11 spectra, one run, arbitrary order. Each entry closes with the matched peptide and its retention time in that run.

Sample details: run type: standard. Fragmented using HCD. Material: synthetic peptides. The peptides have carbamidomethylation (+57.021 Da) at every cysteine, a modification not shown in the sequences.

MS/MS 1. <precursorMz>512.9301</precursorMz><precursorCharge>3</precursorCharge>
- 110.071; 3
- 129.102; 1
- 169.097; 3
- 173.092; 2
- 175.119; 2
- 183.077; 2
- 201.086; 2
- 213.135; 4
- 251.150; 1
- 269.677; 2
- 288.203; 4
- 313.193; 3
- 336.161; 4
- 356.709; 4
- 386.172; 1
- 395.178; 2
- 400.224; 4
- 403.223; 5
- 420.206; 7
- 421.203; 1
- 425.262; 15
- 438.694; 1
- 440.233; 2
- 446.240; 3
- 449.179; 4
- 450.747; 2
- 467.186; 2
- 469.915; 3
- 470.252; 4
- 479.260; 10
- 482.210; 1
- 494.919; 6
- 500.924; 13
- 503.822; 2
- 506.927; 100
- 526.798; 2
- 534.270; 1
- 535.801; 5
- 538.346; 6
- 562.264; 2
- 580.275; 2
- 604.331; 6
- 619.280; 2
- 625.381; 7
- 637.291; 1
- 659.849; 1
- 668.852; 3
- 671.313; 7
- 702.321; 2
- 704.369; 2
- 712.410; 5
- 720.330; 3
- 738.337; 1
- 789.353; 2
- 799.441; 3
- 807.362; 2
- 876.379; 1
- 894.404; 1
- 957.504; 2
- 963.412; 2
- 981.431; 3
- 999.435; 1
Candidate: EAEHLGTSSSLHLR
Probability: 99%
Peaks accounted for: immonium H (110.07), a2 (173.09), y1 (175.12), b2-H2O (183.08), b2 (201.09), y3²⁺ (213.14), HL internal (251.15), y4²⁺ (269.68), y2 (288.20), y5²⁺ (313.19), y6²⁺ (356.71), y7²⁺ (400.22), y11³⁺ (403.22), y3 (425.26), y12³⁺ (446.24), b4-H2O (449.18), y8²⁺ (450.75), b4 (467.19), y13³⁺ (469.92), y9-H2O²⁺ (470.25), y9²⁺ (479.26), parent-H2O³⁺ (506.93), y10-H2O²⁺ (526.80), y10²⁺ (535.80), y4 (538.35), b5-H2O (562.26), b5 (580.28), y11²⁺ (604.33), b6-H2O (619.28), y5 (625.38), b6 (637.29), y12-H2O²⁺ (659.85), y12²⁺ (668.85), y13²⁺ (704.37), y6 (712.41), b7-H2O (720.33), b7 (738.34), y7 (799.44), b8-H2O (807.36), b9-H2O (894.40), y9 (957.50), b10-H2O (981.43), b10 (999.44)
RT (min): 24.9

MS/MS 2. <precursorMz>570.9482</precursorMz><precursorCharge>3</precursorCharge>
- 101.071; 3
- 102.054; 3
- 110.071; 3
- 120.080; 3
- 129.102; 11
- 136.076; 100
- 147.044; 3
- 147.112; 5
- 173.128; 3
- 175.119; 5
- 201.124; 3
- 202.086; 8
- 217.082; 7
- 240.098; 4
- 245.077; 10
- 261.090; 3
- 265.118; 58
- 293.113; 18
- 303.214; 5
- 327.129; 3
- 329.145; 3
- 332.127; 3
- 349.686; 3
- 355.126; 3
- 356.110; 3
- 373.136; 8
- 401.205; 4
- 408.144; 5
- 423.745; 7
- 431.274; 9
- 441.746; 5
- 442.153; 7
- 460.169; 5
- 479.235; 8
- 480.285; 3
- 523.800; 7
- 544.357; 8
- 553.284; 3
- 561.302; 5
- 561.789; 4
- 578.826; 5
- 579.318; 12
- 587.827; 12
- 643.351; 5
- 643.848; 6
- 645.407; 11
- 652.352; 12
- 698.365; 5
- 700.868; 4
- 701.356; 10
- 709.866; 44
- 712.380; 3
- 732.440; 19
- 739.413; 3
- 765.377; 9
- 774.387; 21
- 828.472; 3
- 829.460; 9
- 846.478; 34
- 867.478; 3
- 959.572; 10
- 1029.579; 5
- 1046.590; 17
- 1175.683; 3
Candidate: YEDEQSLNSTLQRK
Probability: 99%
Peaks accounted for: immonium Q (101.07), immonium E (102.05), y1-H2O (129.10), immonium Y (136.08), y1 (147.11), SL-CO internal (173.13), SL internal (201.12), ED-CO internal (217.08), ED internal (245.08), a2 (265.12), b2 (293.11), y2 (303.21), DEQ-H2O internal (355.13), DEQ internal (373.14), b3 (408.14), y7²⁺ (423.75), y3 (431.27), DEQS internal (460.17), y8²⁺ (480.29), y9²⁺ (523.80), y4 (544.36), y10-H2O²⁺ (578.83), y10-NH3²⁺ (579.32), y10²⁺ (587.83), y11-H2O²⁺ (643.35), y11-H2O²⁺ 13C (643.85), y5 (645.41), y11²⁺ (652.35), y12-H2O²⁺ (700.87), y12-NH3²⁺ (701.36), y12²⁺ (709.87), y6 (732.44), y13-H2O²⁺ (765.38), y13²⁺ (774.39), y7-H2O (828.47), y7-NH3 (829.46), y7 (846.48), y8 (959.57), y9-NH3 (1029.58), y9 (1046.59)
RT (min): 26.1

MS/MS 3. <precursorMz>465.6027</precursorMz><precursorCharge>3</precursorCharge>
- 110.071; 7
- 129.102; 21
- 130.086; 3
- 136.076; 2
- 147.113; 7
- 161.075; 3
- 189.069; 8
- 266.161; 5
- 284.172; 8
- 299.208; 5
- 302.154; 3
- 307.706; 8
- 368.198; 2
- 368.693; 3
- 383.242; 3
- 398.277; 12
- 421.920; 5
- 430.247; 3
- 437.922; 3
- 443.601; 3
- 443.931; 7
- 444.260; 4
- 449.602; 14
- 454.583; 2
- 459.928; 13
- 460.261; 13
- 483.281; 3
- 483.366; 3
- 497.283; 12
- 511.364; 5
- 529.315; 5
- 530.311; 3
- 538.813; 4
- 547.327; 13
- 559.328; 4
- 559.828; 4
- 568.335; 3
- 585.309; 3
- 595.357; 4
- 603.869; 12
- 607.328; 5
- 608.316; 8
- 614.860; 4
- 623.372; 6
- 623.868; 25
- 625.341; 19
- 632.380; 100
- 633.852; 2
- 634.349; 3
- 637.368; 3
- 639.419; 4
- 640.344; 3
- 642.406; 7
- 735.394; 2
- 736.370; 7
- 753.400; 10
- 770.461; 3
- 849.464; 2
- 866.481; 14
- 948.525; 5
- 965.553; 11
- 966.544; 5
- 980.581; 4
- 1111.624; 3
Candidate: MGLKVIQQNVHK
Probability: 99%
Peaks accounted for: immonium H (110.07), y1-H2O (129.10), y1-NH3 (130.09), y1 (147.11), a2 (161.08), b2 (189.07), y2-H2O (266.16), y2 (284.17), GLK internal (299.21), b3 (302.15), y6-NH3²⁺ (368.69), y3 (383.24), GLKV internal (398.28), y11³⁺ (421.92), b4 (430.25), parent-NH3³⁺ (459.93), parent-NH3³⁺ 13C (460.26), y8²⁺ (483.28), y4 (497.28), b5 (529.32), y9-NH3²⁺ (538.81), y9²⁺ (547.33), y10-NH3²⁺ (595.36), y10²⁺ (603.87), y5-NH3 (608.32), y11-NH3²⁺ (623.87), y5 (625.34), y11²⁺ (632.38), b6 (642.41), y6-NH3 (736.37), y6 (753.40), b7 (770.46), y7-NH3 (849.46), y7 (866.48), y8-NH3 (948.53), y8 (965.55), b10 (1111.62)
RT (min): 25.5

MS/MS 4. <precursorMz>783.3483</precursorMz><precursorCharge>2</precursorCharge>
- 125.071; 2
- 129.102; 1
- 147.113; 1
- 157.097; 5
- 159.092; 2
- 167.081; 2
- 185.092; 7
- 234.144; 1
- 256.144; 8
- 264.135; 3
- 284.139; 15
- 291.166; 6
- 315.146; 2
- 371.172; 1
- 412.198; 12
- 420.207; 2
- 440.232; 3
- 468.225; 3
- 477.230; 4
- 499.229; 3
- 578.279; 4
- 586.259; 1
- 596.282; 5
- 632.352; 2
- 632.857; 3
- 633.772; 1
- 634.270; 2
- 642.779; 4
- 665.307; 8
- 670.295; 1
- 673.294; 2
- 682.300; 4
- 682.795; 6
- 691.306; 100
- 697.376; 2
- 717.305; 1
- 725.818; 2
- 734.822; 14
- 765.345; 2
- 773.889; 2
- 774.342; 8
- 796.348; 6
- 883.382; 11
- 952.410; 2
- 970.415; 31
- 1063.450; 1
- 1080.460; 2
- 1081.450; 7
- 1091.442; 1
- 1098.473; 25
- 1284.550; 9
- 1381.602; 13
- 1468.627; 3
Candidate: PSPWQSSMSTGEGSK
Probability: 99%
Peaks accounted for: y1-H2O (129.10), y1 (147.11), a2 (157.10), immonium W (159.09), b2-H2O (167.08), b2 (185.09), y2 (234.14), PW-CO internal (256.14), b3-H2O (264.14), PW internal (284.14), y3 (291.17), WQ internal (315.15), SPW internal (371.17), PWQ internal (412.20), y4 (420.21), a4 (440.23), b4 (468.23), y5 (477.23), SPWQ internal (499.23), y6 (578.28), PWQSS internal (586.26), b5 (596.28), y12-H2O²⁺ (633.77), y12-NH3²⁺ (634.27), y12²⁺ (642.78), y7 (665.31), y13-H2O²⁺ (682.30), y13-NH3²⁺ (682.80), y13²⁺ (691.31), PWQSSM internal (717.31), y14-H2O²⁺ (725.82), y14²⁺ (734.82), parent-H2O²⁺ (774.34), y8 (796.35), y9 (883.38), y10-H2O (952.41), y10 (970.42), y11-H2O (1080.46), y11-NH3 (1081.45), y11 (1098.47), y12 (1284.55), y13 (1381.60), y14 (1468.63)
RT (min): 28.8

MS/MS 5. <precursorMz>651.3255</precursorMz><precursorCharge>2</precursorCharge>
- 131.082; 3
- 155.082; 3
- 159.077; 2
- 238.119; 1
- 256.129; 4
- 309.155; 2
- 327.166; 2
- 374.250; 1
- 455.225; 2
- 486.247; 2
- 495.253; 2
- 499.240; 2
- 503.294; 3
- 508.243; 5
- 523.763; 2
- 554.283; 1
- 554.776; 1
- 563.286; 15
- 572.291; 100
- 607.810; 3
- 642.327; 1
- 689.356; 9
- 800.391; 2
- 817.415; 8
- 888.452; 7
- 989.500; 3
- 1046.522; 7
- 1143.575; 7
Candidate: SAPGTAQGEERAK
Probability: 99%
Peaks accounted for: a2 (131.08), PG internal (155.08), b2 (159.08), b3-H2O (238.12), b3 (256.13), APGT internal (327.17), y3 (374.25), PGTAQ internal (455.23), y9-H2O²⁺ (486.25), y9²⁺ (495.25), y4 (503.29), y10²⁺ (523.76), y11-H2O²⁺ (563.29), y11²⁺ (572.29), y12²⁺ (607.81), y6 (689.36), y7-NH3 (800.39), y7 (817.42), y8 (888.45), y9 (989.50), y10 (1046.52), y11 (1143.58)
RT (min): 10.2

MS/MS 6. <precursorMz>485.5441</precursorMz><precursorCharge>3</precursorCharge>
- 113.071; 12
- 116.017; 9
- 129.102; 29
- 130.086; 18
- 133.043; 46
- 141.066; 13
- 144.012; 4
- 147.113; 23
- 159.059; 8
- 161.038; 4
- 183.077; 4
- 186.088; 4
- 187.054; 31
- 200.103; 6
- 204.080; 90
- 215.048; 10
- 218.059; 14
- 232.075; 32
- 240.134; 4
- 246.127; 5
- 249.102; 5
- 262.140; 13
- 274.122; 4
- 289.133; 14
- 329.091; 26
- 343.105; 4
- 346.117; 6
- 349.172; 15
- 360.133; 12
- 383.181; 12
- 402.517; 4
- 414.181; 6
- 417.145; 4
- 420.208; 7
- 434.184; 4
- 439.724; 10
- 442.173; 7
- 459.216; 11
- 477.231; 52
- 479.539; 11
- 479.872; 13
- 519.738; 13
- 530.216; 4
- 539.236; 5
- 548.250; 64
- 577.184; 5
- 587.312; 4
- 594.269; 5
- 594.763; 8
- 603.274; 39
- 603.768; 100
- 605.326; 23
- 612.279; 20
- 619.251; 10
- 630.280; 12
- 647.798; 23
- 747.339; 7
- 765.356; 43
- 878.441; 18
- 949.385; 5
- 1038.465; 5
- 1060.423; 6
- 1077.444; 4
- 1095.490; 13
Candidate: CAQGCICKGASDK
Probability: 99%
Peaks accounted for: y1-H2O (129.10), y1-NH3 (130.09), a1 (133.04), y1 (147.11), QG internal (186.09), AQ internal (200.10), a2 (204.08), GC internal (218.06), b2 (232.08), CI-CO internal (246.13), y2 (262.14), CI internal (274.12), CK internal (289.13), b3-NH3 (343.11), QGC internal (346.12), y3 (349.17), b3 (360.13), y7²⁺ (383.18), y4 (420.21), y8²⁺ (439.72), y5-H2O (459.22), y5 (477.23), parent-H2O³⁺ (479.54), parent-NH3³⁺ (479.87), y9²⁺ (519.74), y10²⁺ (548.25), b5 (577.18), y6-H2O (587.31), y11-H2O²⁺ (603.27), y11-NH3²⁺ (603.77), y6 (605.33), y11²⁺ (612.28), y12²⁺ (647.80), y7-H2O (747.34), y7 (765.36), y8 (878.44), y9 (1038.47), y10 (1095.49)
RT (min): 11.8

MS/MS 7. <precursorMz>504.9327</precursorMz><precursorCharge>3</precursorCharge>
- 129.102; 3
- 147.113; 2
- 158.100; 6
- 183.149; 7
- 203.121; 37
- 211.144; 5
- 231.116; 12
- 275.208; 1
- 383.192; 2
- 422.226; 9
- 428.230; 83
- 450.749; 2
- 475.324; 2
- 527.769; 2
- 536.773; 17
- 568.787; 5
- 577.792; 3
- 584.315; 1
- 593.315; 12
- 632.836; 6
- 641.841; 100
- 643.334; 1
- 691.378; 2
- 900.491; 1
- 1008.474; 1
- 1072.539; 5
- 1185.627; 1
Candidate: MVPLGDSNSHSLKK
Probability: 99%
Peaks accounted for: y1-H2O (129.10), y1 (147.11), PL-CO internal (183.15), a2 (203.12), PL internal (211.14), b2 (231.12), y2 (275.21), PLGD internal (383.19), y12³⁺ (428.23), y8²⁺ (450.75), y4 (475.32), y10-H2O²⁺ (527.77), y10²⁺ (536.77), y11-H2O²⁺ (584.32), y11²⁺ (593.32), y12-H2O²⁺ (632.84), y12²⁺ (641.84), y13²⁺ (691.38), y8 (900.49), y10 (1072.54), y11 (1185.63)
RT (min): 20.9

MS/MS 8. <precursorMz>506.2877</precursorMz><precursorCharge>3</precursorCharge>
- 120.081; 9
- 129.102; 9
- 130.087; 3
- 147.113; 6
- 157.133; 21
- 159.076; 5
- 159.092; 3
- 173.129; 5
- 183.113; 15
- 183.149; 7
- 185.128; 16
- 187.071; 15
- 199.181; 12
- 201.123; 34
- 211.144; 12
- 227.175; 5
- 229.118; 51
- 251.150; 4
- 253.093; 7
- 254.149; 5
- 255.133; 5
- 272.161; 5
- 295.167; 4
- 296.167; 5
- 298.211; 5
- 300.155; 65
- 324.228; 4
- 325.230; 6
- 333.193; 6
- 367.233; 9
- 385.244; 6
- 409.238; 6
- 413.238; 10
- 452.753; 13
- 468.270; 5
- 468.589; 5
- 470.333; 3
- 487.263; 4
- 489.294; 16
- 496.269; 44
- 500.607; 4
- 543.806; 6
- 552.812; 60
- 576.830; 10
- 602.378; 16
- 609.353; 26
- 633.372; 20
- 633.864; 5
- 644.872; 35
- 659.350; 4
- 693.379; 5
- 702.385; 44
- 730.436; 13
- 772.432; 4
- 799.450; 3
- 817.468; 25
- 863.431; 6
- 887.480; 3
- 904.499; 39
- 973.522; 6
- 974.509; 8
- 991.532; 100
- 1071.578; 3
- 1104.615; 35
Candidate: IDALLSSSQIRWK
Probability: 99%
Peaks accounted for: y1-H2O (129.10), y1-NH3 (130.09), y1 (147.11), AL-CO internal (157.13), DA-CO internal (159.08), immonium W (159.09), AL internal (185.13), DA internal (187.07), LL-CO internal (199.18), a2 (201.12), LL internal (227.18), b2 (229.12), a3 (272.16), ALL internal (298.21), b3 (300.16), y2 (333.19), a4 (385.24), y6²⁺ (409.24), b4 (413.24), y7²⁺ (452.75), y8-H2O²⁺ (487.26), y3 (489.29), y8²⁺ (496.27), parent-NH3³⁺ (500.61), y9-H2O²⁺ (543.81), y9²⁺ (552.81), y4 (602.38), y10²⁺ (609.35), y11²⁺ (644.87), y12-H2O²⁺ (693.38), y12²⁺ (702.39), y5 (730.44), y6-H2O (799.45), y6 (817.47), y7-NH3 (887.48), y7 (904.50), y8-H2O (973.52), y8-NH3 (974.51), y8 (991.53), y9 (1104.62)
RT (min): 40.3

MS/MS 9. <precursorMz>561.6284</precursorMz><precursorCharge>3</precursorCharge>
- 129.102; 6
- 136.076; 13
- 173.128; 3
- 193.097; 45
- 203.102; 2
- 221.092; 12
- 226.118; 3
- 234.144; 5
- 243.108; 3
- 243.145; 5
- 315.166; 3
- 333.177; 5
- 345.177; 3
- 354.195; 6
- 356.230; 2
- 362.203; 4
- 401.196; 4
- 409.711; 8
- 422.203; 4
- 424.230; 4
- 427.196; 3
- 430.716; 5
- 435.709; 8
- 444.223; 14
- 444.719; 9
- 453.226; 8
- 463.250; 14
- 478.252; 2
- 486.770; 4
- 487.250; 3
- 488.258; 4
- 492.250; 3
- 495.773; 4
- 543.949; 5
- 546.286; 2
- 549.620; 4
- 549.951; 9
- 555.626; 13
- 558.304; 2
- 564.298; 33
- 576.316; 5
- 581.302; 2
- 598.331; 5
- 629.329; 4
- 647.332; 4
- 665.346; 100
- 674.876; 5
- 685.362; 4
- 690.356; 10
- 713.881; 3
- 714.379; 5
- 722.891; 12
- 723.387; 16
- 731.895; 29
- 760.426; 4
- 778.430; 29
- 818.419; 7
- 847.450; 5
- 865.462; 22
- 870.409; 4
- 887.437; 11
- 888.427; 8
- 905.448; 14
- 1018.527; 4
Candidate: GYNKLNQSLTTTQSK
Probability: 99%
Peaks accounted for: y1-H2O (129.10), immonium Y (136.08), a2 (193.10), TT internal (203.10), b2 (221.09), y2 (234.14), NQ internal (243.11), NK internal (243.15), y6²⁺ (333.18), y3-NH3 (345.18), NKL internal (356.23), y3 (362.20), b7-NH3²⁺ (401.20), b7²⁺ (409.71), y8-H2O²⁺ (424.23), b8-H2O²⁺ (444.22), b8-NH3²⁺ (444.72), b8²⁺ (453.23), y4 (463.25), y9-H2O²⁺ (488.26), y5-H2O (546.29), parent-H2O³⁺ (555.63), b5-H2O (558.30), y5 (564.30), b5 (576.32), y6-H2O (647.33), y6 (665.35), y12²⁺ (674.88), b6 (690.36), y13-H2O²⁺ (722.89), y13-NH3²⁺ (723.39), y13²⁺ (731.90), y7-H2O (760.43), y7 (778.43), b7 (818.42), y8-H2O (847.45), y8 (865.46), b8-H2O (887.44), b8-NH3 (888.43), b8 (905.45), b9 (1018.53)
RT (min): 22.5

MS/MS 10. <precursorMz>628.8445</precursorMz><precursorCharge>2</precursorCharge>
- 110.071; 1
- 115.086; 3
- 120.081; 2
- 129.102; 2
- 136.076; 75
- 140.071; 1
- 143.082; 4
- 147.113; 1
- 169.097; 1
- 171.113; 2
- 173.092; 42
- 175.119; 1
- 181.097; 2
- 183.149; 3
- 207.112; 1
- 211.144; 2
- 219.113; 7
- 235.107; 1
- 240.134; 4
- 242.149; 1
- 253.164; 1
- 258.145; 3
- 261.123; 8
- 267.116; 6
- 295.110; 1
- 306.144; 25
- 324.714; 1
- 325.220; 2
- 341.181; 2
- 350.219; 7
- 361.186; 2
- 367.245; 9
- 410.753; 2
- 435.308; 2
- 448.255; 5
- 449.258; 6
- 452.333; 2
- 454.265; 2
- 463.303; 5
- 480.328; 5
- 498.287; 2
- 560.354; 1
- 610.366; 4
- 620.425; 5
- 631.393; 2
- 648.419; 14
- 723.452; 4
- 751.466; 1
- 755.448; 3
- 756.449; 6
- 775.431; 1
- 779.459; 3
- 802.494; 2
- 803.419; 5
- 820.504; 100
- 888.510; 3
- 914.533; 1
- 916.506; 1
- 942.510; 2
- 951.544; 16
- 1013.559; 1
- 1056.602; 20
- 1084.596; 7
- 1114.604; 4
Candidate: AAYMPIRLPAPG
Probability: 99%
Peaks accounted for: a2 (115.09), immonium Y (136.08), b2 (143.08), PA internal (169.10), y2 (173.09), PI-CO internal (183.15), AY-CO internal (207.11), PI internal (211.14), AY internal (235.11), YM-CO internal (267.12), YM internal (295.11), b3 (306.14), y4 (341.18), PIR internal (367.25), y8²⁺ (410.75), y5 (454.27), PIRL internal (480.33), MPIR internal (498.29), y6 (610.37), PIRLPA internal (648.42), y7 (723.45), a7 (775.43), b7 (803.42), y8 (820.50), a8 (888.51), b8 (916.51), y9 (951.54), b9 (1013.56), a10 (1056.60), b10 (1084.60), y10 (1114.60)
RT (min): 45.4

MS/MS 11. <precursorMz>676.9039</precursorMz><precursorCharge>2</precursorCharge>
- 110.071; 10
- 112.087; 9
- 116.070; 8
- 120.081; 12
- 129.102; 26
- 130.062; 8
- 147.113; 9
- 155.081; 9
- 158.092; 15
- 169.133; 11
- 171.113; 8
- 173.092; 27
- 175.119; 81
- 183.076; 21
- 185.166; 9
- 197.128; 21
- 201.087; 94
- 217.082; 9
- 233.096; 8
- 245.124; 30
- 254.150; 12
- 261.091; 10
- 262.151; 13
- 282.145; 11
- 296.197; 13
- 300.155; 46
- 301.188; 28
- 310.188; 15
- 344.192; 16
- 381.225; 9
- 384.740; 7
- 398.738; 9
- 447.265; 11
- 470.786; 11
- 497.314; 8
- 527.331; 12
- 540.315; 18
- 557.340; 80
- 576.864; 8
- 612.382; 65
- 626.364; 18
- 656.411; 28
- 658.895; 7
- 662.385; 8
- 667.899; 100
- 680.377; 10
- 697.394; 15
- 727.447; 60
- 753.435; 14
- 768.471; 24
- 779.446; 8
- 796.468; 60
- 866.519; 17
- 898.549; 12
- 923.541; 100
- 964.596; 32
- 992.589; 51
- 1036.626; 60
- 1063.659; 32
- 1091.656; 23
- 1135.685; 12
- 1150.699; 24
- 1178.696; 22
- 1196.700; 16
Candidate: EAVLGRAVPVVSR
Probability: 99%
Peaks accounted for: immonium R-NH3 (112.09), y1-NH3 (158.09), VP-CO internal (169.13), AV internal (171.11), a2 (173.09), y1 (175.12), b2-H2O (183.08), VP internal (197.13), b2 (201.09), y2-NH3 (245.12), y2 (262.15), b3-H2O (282.15), VPV internal (296.20), b3 (300.16), y3-NH3 (344.19), b8²⁺ (398.74), b9²⁺ (447.27), y9²⁺ (470.79), y10²⁺ (527.33), y5-NH3 (540.32), y5 (557.34), y11²⁺ (576.86), y12²⁺ (612.38), b6 (626.36), y6 (656.41), parent-H2O²⁺ (667.90), b7-NH3 (680.38), b7 (697.39), y7 (727.45), a8 (768.47), b8-NH3 (779.45), b8 (796.47), y8-NH3 (866.52), y9-NH3 (923.54), a10 (964.60), b10 (992.59), y10-NH3 (1036.63), a11 (1063.66), b11 (1091.66), y11-NH3 (1135.69), a12 (1150.70), b12 (1178.70)
RT (min): 32.4